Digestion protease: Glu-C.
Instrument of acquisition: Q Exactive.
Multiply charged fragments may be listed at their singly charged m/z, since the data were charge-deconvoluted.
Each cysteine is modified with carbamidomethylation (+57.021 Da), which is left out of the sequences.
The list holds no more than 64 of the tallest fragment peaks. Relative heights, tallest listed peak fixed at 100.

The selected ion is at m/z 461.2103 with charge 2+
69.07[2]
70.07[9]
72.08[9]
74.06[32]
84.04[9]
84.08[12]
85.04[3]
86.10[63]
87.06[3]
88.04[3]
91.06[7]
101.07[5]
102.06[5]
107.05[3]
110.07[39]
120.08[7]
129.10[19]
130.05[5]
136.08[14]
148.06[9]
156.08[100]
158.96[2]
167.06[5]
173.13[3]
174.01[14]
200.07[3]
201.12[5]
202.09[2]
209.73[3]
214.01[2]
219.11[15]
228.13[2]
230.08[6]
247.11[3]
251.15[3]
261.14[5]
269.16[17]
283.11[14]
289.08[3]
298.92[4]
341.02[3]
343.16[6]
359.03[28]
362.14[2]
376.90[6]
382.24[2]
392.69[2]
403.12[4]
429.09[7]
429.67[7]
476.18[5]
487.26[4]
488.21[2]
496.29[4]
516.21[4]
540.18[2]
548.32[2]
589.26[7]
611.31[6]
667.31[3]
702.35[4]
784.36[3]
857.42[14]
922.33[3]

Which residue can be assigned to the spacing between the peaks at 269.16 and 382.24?
The spacing of 113.08 matches leucine or isoleucine (L/I), whose residue mass is 113.08.

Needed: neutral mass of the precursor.
The m/z less the proton mass (1.00728), all multiplied by 2, is 920.406 Da.

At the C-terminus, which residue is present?
The residue is histidine (H).

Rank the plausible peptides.
M[Oxidation]YDNILH, probability 99%

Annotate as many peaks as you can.
  156.08 y1
  269.16 y2
  382.24 y3
  496.29 y4
  611.31 y5
  540.18 b4
  251.15 y2-H2O
  247.11 b2-CH4SO
  362.14 b3-CH4SO
  476.18 b4-CH4SO
  589.26 b5-CH4SO
  702.35 b6-CH4SO
  283.11 a2
  228.13 int. NI
  230.08 int. DN
  343.16 int. DNI
  86.10 L/I immonium
  87.06 N immonium
  88.04 D immonium
  110.07 H immonium
  136.08 Y immonium

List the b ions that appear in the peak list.
b4.